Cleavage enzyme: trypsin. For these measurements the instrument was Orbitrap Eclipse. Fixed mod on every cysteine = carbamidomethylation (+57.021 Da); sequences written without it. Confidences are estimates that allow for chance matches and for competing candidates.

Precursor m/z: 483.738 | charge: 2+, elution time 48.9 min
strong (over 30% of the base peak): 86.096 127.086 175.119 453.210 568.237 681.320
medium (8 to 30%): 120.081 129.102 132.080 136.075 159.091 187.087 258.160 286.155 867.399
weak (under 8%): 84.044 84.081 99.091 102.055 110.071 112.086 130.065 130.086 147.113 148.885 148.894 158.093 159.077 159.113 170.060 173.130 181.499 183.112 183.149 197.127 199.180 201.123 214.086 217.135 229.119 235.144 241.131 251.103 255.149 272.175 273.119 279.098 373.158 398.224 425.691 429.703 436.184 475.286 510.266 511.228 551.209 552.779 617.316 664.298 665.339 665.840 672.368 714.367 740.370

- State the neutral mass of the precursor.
  965.461 Da, i.e. (m/z − 1.00728) × 2.

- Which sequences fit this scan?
    VWIDYDR: confident

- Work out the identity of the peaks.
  [(175.119, "y1"), (453.210, "y3"), (568.237, "y4"), (681.320, "y5"), (867.399, "y6"), (286.155, "b2"), (158.093, "y1-NH3"), (273.119, "y2-NH3"), (436.184, "y3-NH3"), (551.209, "y4-NH3"), (664.298, "y5-NH3"), (425.691, "y6-NH3++"), (258.160, "a2"), (201.123, "int ID-CO"), (229.119, "int ID"), (251.103, "int DY-CO"), (279.098, "int DY"), (86.096, "L/I immonium"), (112.086, "R-NH3 immonium"), (136.075, "Y immonium"), (159.091, "W immonium")]

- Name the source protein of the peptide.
  RNA recognition motif-containing protein (TGME49_291330, A0A125YM76), residues 147 to 153.

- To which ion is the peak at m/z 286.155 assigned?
  The m/z 286.155 peak is b2, meaning the first 2 residues (VW), charge 1+.

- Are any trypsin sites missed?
  No, none.